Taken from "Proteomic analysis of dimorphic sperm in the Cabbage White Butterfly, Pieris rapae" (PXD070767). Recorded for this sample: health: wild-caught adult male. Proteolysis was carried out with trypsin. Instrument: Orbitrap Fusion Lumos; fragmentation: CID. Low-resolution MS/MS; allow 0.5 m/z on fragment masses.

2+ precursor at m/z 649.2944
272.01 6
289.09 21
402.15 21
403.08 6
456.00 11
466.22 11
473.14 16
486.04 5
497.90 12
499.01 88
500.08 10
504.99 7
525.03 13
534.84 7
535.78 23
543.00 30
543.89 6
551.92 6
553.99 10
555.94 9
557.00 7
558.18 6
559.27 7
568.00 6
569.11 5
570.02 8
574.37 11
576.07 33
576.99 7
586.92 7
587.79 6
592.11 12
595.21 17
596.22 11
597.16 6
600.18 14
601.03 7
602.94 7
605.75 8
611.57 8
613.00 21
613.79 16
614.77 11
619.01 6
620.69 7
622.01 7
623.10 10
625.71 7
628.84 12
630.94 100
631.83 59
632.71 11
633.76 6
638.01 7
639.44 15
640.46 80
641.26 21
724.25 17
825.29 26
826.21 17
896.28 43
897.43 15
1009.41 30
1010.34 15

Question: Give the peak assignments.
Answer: 466.22: y3 +YQR; 595.21: y4 +E; 724.25: y5 +E; 825.29: y6 +T; 896.28: y7 +A; 1009.41: y8 +L; 289.09: b2 +C[Carbamidomethyl]Q; 402.15: b3 +L; 473.14: b4 +A; 272.01: b2-NH3; 640.46: precursor-H2O++; 403.08: b3 13C; 826.21: y6 13C; 897.43: y7 13C; 1010.34: y8 13C

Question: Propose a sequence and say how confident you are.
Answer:
1) C[Carbamidomethyl]QLATEEYQR [99%]

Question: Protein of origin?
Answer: Trichohyalin-plectin-homology domain-containing protein (PIBRA_LOCUS6442, A0A9P0X9M4, Pieris brassicae), residues 473 to 482; it is shared, with other genes numbering 1.

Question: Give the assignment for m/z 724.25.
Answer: That peak, m/z 724.25, is y5: the last 5 residues (EEYQR), charge 1+.